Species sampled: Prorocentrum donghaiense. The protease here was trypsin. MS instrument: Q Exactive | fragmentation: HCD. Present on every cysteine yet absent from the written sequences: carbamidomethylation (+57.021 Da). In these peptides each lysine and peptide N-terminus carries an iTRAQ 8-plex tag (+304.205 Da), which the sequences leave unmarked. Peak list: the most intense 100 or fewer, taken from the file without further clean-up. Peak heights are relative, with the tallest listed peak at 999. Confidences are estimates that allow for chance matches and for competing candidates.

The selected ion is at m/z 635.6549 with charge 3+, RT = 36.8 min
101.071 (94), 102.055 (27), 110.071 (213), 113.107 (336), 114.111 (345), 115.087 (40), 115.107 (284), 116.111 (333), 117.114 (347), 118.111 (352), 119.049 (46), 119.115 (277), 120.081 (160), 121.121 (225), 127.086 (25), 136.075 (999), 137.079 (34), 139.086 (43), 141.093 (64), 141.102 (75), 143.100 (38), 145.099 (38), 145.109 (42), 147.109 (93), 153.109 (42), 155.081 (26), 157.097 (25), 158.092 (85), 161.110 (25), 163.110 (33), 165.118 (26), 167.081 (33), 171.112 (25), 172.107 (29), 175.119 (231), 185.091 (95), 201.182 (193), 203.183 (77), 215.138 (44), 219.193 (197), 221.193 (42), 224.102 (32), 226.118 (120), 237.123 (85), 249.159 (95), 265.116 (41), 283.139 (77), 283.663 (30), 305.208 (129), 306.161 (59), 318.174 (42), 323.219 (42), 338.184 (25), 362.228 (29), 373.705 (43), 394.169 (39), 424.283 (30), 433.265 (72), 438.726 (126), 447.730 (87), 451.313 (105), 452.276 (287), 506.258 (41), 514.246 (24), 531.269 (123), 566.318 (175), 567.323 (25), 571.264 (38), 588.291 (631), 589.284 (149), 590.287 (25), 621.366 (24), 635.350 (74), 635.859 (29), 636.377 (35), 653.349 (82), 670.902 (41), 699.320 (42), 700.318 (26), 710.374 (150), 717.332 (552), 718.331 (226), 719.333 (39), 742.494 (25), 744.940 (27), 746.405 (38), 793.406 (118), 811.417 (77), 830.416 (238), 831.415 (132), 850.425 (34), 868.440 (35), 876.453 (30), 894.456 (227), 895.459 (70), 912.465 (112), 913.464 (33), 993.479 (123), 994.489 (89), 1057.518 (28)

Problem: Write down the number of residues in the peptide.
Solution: Residue count: 14.

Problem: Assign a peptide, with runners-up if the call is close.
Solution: {"FNSGTTYIEGPQMR": "99%"}

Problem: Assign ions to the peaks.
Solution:
mz,ion
101.071,imm Q
102.055,imm E
113.107,reporter ion
114.111,reporter ion
115.107,reporter ion
116.111,reporter ion
117.114,reporter ion
118.111,reporter ion
119.115,reporter ion
121.121,reporter ion
127.086,internal GP-CO
136.075,imm Y
137.079,imm Y isotope
155.081,internal GP
158.092,y1-NH3
175.119,y1
226.118,internal PQ
237.123,internal TY-CO
265.116,internal TY
283.139,internal GPQ
306.161,y2
424.283,a1
452.276,b1
514.246,y4-NH3
531.269,y4
566.318,b2
567.323,b2 isotope
571.264,y5-NH3
588.291,y5
589.284,y10-H2O++
653.349,b3
699.320,y6-H2O
700.318,y6-H2O isotope
710.374,b4
717.332,y6
718.331,y6 isotope
719.333,y6 2nd isotope
793.406,b5-H2O
811.417,b5
830.416,y7
831.415,y7 isotope
894.456,b6-H2O
895.459,b6-H2O isotope
912.465,b6
913.464,b6 isotope
993.479,y8
994.489,y8 isotope
1057.518,b7-H2O

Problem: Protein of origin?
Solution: Uncharacterized protein (PCOR1329_LOCUS72574, A0ABN9X1I9, Prorocentrum cordatum), residues 152 to 165.

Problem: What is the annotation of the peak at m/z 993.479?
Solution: The peak at m/z 993.479 is assigned to y8, which represents the last 8 residues (YIEGPQMR), charge 1+.

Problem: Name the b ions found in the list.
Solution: b1, b2, b3, b4, b5 and b6.

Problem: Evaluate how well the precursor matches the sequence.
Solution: +1.2 ppm, based on a calculated m/z of 635.6541.